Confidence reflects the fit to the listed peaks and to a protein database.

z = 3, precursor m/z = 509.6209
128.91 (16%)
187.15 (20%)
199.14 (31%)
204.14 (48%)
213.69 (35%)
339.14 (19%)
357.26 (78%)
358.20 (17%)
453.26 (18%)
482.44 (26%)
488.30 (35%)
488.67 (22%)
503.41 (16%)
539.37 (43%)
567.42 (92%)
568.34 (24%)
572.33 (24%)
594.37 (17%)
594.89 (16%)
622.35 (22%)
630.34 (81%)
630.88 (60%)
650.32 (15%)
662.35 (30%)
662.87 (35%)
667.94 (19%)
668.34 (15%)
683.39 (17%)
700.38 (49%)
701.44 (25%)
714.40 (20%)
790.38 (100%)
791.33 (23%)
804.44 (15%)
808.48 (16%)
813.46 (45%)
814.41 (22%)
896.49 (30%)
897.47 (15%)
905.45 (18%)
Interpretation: RISPIM[Oxidation]IQRPDGK 0.99
Elemental formula: C65H115N21O19S
Precursor error: +0.6 ppm
Protein: Carboxysome assembly protein CcmM (Tery_3849, Q10XY3)
Residues: 302-314
Precursor neutral mass: 1525.841 Da
Residues whose order the peaks leave open: R1-S3, P4-I5, R9-D11, G12-K13
Labelled peaks: 567.42 -> b5, 357.26 -> b3, 700.38 -> y6, 204.14 -> y2, 813.46 -> y7, 662.35 -> b11²⁺, 701.44 -> y6 isotope, 572.33 -> y5, 568.34 -> b5 isotope, 814.41 -> y7 isotope, 714.40 -> b6, 187.15 -> y2-NH3, 339.14 -> b3-H2O, 358.20 -> b3 isotope, 683.39 -> y6-NH3

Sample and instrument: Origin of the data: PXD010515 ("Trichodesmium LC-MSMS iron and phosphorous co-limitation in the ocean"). Material from Trichodesmium erythraeum IMS101 was analysed. Experimental condition: strain: IMS101. Peptides were generated by digestion with trypsin. The instrument was Orbitrap Fusion. Fragment m/z values are accurate only to about 0.5.